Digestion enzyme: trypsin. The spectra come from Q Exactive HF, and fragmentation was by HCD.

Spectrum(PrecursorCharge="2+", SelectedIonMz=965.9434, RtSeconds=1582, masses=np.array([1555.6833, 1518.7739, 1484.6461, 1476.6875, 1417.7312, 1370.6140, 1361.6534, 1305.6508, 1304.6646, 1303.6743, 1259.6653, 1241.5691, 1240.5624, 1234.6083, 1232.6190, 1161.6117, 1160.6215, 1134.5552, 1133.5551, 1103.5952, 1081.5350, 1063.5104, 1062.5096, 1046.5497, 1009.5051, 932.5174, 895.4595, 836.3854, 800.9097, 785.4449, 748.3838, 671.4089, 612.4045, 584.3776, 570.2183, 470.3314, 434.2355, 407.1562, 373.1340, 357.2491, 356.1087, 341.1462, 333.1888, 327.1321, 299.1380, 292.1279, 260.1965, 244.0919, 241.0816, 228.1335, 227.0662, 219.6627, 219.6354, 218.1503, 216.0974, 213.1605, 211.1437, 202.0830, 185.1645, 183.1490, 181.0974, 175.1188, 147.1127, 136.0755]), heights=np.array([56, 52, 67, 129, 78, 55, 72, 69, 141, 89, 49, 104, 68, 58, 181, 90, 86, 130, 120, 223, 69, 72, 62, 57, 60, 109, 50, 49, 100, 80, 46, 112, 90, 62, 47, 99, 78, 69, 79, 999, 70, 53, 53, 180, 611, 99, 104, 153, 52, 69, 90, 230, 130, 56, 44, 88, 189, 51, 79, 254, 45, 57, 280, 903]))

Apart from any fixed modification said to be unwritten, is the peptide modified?
No, none to report.

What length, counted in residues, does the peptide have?
Length: 16 residues.

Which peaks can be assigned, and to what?
y3+ at 357.2491, Imm-Y at 136.0755, a2+ at 299.1380, y1+ at 147.1127, internal IP-CO at 183.1490, y10+ at 1103.5952, internal IP at 211.1437, y11+ at 1232.6190, b2+ at 327.1321, internal QD at 244.0919, y13+ at 1476.6875, y6+ at 671.4089, y8+ at 932.5174, y2+ at 260.1965, internal YQ at 292.1279, y4+ at 470.3314, y7+ at 785.4449, internal QDE at 373.1340, y12+ at 1361.6534, internal YQD at 407.1562, internal NI at 228.1335, y5+ at 584.3776, y9+ at 1046.5497, internal NS at 202.0830, b4+ at 570.2183, internal QD-CO at 216.0974

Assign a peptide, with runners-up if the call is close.
YYQDEEGNFNSNIPIK
Est. probability: 0.99

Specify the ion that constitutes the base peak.
You are looking at y3+ at m/z 357.2491, which corresponds to the last 3 residues (PIK), charge 1+.

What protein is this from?
Copper-transporting ATPase (PF3D7_0904900, Q8I3A0), residues 1634 to 1649.

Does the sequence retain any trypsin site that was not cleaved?
Missed sites: 0.